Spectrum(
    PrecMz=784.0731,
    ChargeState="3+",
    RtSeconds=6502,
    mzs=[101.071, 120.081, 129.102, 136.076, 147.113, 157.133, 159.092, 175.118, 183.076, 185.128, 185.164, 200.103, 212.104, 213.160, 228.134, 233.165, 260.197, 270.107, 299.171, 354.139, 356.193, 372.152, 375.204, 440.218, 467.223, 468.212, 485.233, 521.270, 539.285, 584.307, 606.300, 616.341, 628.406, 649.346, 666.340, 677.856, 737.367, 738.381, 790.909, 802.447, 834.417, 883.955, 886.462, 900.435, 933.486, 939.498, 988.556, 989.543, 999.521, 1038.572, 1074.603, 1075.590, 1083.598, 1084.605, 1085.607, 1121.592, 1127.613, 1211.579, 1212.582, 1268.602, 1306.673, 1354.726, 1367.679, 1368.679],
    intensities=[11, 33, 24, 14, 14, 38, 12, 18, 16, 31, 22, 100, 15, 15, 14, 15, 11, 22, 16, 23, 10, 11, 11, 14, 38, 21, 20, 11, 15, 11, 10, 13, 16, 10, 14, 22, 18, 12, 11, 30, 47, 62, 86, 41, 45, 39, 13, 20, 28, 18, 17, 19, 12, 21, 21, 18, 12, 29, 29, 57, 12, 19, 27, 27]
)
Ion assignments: 175.118 y1 | 616.341 y5 | 802.447 y7 | 939.498 y8 | 1038.572 y9 | 790.909 y14^2 | 834.417 y15^2 | 883.955 y16^2 | 933.486 y17^2 | 372.152 b4 | 485.233 b5 | 584.307 b6 | 354.139 b4-H2O | 467.223 b5-H2O | 468.212 b5-NH3 | 666.340 b7-NH3 | 101.071 imm Q
Likeliest peptide: EGANLVVSANEDLVHSVAEQIR, 90%
Formula: C99H164N30O36; Share of listed intensity explained: 29%; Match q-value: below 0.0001; Neutral mass: 2349.197 Da
Likely interfering peptide: AQVGPDVYASWFAR (2+), giving 200.103 b2 | 299.171 b3 | 356.193 b4 | 900.435 y7 | 1211.579 y10 | 1268.602 y11 | 1367.679 y12

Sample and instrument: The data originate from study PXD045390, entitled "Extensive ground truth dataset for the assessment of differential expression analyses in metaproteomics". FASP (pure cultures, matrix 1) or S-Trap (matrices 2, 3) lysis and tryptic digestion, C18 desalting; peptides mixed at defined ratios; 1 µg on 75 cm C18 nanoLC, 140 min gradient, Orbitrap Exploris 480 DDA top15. Digestion was done with trypsin. Acquisition: HCD on Orbitrap Exploris 480.